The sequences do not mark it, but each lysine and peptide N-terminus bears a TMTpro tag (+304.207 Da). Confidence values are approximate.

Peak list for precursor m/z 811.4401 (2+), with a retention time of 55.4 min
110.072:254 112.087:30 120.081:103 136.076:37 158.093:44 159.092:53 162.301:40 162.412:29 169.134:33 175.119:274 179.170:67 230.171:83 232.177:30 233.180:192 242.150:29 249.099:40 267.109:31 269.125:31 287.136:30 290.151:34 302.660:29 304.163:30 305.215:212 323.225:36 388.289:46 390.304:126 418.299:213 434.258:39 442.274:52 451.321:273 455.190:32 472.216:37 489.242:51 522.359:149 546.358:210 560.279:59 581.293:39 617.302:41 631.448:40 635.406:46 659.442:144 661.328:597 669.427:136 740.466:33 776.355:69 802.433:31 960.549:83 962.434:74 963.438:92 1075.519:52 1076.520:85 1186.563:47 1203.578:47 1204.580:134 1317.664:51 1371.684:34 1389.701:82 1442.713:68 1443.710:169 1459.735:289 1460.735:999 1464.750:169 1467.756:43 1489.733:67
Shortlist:
1) LQIWDTAGQER as its M+1 isotope	0.90
Modifications: only the fixed ones | Elemental formula: C65[13C]7H114N18[15N]2O22 | Explained intensity: 41% | Bond coverage: 9 of 10 | Observed mass: 1620.866 Da (M+1 peak)
Assignments: immonium R-NH3 = 112.087, y_1-NH3 = 158.093, immonium W = 159.092, y_1 = 175.119, y_2-NH3 = 287.136, y_2 = 304.163, whole tag = 305.215, a_1 = 390.304, b_1 = 418.299, y_4-NH3 = 472.216, y_4 = 489.242, b_2 = 546.358, y_5 = 560.279, a_3 = 631.448, b_3 = 659.442, y_6 = 661.328, y_7 = 776.355, prec-NH3^2 = 802.433, b_5 = 960.549, y_8 = 962.434, y_8 13C = 963.438, y_9 = 1075.519, y_9 13C = 1076.520, y_10 = 1203.578, y_10 13C = 1204.580

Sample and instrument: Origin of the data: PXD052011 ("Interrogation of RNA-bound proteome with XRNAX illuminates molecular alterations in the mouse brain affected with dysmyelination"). Sample source (organism): Mus musculus. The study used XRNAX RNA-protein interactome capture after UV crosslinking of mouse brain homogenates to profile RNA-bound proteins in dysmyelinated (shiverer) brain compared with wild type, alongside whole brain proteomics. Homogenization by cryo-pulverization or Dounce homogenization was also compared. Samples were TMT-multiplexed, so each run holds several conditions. Experimental condition: material: whole brain. Enzyme: trypsin. Instrument and fragmentation method: Q Exactive HF-X, HCD.